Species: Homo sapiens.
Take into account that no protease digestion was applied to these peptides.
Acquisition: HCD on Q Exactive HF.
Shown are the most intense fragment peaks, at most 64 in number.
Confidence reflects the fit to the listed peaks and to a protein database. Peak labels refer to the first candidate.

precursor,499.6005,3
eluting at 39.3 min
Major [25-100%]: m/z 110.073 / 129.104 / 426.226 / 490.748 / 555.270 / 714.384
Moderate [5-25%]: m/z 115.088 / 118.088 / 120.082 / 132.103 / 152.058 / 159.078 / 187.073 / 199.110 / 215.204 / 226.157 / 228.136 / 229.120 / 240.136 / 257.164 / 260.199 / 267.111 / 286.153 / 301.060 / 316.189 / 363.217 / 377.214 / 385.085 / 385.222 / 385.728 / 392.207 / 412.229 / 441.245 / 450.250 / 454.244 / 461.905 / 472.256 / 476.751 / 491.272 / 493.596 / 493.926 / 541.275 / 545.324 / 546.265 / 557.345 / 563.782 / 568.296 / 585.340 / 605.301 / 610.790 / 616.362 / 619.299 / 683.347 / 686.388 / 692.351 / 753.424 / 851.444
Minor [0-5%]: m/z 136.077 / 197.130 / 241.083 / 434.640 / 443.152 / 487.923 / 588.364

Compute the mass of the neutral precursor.
Result 1495.780 Da; calc: (m/z − 1.00728) × 3.

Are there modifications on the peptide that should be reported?
No reportable modification.

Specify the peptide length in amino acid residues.
12 residues.

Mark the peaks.
132.10 (y1) | 260.20 (y2) | 392.21 (y6++) | 286.15 (b2) | 385.22 (b3) | 472.26 (b4) | 585.34 (b5) | 714.38 (b6) | 851.44 (b7) | 426.23 (b7++) | 490.75 (b8++) | 555.27 (b9++) | 619.30 (b10++) | 683.35 (b11++) | 454.24 (b4-H2O) | 546.27 (b9-H2O++) | 610.79 (b10-NH3++) | 557.35 (a5) | 686.39 (a6) | 493.60 (p-H2O+++) | 493.93 (p-NH3+++) | 229.12 (EV internal) | 257.16 (QK internal) | 267.11 (EH internal) | 110.07 (H immonium)

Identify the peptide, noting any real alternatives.
#1 REVSLEHEEQKL | 99%

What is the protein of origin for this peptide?
Citron Rho-interacting kinase (CIT, O14578), residues 859 to 870.

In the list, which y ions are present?
y1, y2 and y6.

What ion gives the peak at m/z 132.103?
At m/z 132.103: y1, corresponding to the last residue (L), charge 1+.